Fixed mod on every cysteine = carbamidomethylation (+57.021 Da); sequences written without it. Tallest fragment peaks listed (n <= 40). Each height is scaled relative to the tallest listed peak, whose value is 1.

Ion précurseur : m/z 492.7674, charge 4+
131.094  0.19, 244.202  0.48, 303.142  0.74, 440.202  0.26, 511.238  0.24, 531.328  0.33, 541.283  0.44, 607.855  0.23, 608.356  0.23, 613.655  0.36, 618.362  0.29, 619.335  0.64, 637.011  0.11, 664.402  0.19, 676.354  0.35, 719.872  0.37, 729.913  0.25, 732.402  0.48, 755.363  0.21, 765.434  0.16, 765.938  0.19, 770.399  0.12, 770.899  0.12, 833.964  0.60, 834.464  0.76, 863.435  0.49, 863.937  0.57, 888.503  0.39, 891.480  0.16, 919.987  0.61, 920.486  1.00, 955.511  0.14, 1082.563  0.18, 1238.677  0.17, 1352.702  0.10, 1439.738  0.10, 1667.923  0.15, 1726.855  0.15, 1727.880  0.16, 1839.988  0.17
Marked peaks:
  131.094 z1
  244.202 c2
  303.142 z3
  440.202 z4
  511.238 z5
  531.328 c4
  541.283 z10^2
  607.855 c10^2
  608.356 c10^2+i
  613.655 c16^3
  618.362 c5
  619.335 z11^2
  664.402 c11^2
  676.354 z12^2
  719.872 z13^2
  729.913 c12^2
  732.402 c6
  755.363 z7
  765.434 c13^2
  765.938 c13^2+i
  770.399 z14^2
  770.899 z14^2+i
  833.964 c14^2
  834.464 c14^2+i
  863.435 z15^2
  863.937 z15^2+i
  888.503 c7
  891.480 c15^2
  919.987 c16^2
  920.486 c16^2+i
  1082.563 z10+1
  1352.702 z12+1
  1439.738 z13+1
Top hit: LIWTSNRNVILMAHDGK - 0.99
Modified residues: none
Elemental formula: C87H142N26O24S
Calculated mass: 1967.0411 Da
Precursor mass error: -0.3 ppm
Source protein: WD repeat-containing protein 7 (Wdr7, Q920I9)
Location: 1467-1483
Observed mass: 1967.040 Da

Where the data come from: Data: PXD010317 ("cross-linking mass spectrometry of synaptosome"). Species of origin: Mus musculus. Sample conditions: run type: fraction series; strain: C57BL/6; material: hippocampus; extract: synaptosome fraction; treatment: DSSO cross-linking; fraction: SCX fraction 19. Proteolysis was carried out with trypsin. Peptides were fragmented with ETD and the spectra were recorded on LTQ Orbitrap Elite.